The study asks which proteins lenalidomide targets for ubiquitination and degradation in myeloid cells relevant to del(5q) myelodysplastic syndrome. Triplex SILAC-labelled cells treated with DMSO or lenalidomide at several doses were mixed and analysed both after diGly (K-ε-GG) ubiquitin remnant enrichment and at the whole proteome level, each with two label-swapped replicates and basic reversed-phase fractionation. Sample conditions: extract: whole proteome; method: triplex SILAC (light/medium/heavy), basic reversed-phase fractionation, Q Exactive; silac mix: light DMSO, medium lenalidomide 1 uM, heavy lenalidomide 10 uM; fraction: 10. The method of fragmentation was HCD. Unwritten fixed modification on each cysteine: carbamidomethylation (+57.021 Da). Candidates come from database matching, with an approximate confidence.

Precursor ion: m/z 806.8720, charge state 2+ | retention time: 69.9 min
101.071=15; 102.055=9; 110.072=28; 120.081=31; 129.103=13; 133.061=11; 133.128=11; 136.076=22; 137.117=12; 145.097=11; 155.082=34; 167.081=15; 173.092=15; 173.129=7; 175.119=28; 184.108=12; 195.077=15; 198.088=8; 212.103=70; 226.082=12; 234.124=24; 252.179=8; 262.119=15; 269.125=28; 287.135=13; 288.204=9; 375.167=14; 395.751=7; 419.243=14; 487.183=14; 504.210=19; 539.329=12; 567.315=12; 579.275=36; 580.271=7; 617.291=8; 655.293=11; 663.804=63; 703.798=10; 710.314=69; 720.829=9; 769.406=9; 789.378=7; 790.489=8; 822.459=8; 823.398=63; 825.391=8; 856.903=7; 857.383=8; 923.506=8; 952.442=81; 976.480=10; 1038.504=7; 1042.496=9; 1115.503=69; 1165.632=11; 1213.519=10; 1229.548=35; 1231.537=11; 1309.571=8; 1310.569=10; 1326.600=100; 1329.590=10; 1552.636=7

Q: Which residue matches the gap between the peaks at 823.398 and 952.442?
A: The spacing comes out at 129.044. That corresponds to glutamate (E), residue mass 129.043.

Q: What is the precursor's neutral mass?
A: It comes to 1611.729 Da, via (m/z − 1.00728) × 2.

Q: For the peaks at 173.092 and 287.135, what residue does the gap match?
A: Between the peaks lies a gap of 114.043, matching asparagine (N), for which the residue mass is 114.043.

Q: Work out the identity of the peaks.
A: {"y1": 175.119, "y2": 288.204, "y3": 419.243, "y4": 579.275, "y5": 710.314, "y6": 823.398, "y7": 952.442, "y8": 1115.503, "y9": 1229.548, "y10": 1326.600, "y10^2": 663.804, "y11^2": 720.829, "b2": 173.092, "b3": 287.135, "y10-17": 1309.571, "y10-17^2": 655.293, "b2-18": 155.082, "b3-18": 269.125, "a2": 145.097, "int. NP-28": 184.108, "int. NP": 212.103, "int. PNY": 375.167, "int. PNYE": 504.210, "int. PNYEI": 617.291, "imm(E)": 102.055, "imm(Y)": 136.076, "y10-17 13C": 1310.569}

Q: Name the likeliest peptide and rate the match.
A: ATNPNYEIMCMIR [99%]